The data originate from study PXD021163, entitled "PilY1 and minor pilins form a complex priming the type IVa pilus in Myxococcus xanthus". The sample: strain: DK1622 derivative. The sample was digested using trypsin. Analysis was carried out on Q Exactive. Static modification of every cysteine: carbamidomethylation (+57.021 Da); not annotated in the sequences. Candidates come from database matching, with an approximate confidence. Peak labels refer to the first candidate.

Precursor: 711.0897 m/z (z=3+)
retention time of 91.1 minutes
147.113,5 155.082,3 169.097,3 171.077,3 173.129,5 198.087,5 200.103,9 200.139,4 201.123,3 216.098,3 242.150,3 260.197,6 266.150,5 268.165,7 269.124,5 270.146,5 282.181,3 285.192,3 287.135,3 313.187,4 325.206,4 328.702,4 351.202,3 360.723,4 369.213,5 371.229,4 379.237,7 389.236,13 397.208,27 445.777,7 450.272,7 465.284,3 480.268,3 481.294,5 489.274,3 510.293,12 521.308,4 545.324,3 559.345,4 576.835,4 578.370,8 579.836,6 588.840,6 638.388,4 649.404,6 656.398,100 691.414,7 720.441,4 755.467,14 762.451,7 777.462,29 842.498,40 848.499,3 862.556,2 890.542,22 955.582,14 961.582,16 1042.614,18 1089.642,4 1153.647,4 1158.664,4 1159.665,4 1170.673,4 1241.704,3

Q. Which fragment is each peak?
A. 147.113 is y1, 155.082 is PG internal, 169.097 is AP internal, 173.129 is SL-28 internal, 198.087 is QS-18 internal, 200.103 is AQ internal, 200.139 is b2, 201.123 is SL internal, 216.098 is QS internal, 242.150 is AGL internal, 260.197 is y2, 266.150 is APP internal, 268.165 is PGL internal, 269.124 is AQS-18 internal, 282.181 is PAI internal, 287.135 is AQS internal, 313.187 is LAQ internal, 325.206 is b7^2, 328.702 is y6^2, 360.723 is b8^2, 371.229 is y3-18, 379.237 is PPAI internal, 389.236 is y3, 397.208 is PGLE internal, 445.777 is b10^2, 450.272 is PPAIA internal, 465.284 is b5, 481.294 is b11^2, 510.293 is PGLEI internal, 521.308 is PPAIAA internal, 545.324 is b12^2, 559.345 is y5, 576.835 is y11-18^2, 578.370 is b6, 579.836 is b13-18^2, 588.840 is b13^2, 638.388 is y6-18, 649.404 is b7, 656.398 is y6, 720.441 is b8, 755.467 is y7, 777.462 is b9, 842.498 is y8, 862.556 is a10, 890.542 is b10, 955.582 is y9, 961.582 is b11, 1042.614 is y10, 1089.642 is b12, 1153.647 is y11-17, 1158.664 is b13-18, 1159.665 is b13-18 13C, 1170.673 is y11, 1241.704 is y12

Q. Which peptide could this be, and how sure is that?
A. KAPPAIAAGLAQSLSVPGLEIK
Probability correct: 99%

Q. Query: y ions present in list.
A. y1, y2, y3, y5, y6, y7, y8, y9, y10, y11 and y12.

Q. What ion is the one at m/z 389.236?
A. mz=389.236; ion=y3; description=the last 3 residues (EIK), charge 1+

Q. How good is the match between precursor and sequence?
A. The deviation from the calculated m/z of 711.0877 is +2.8 ppm.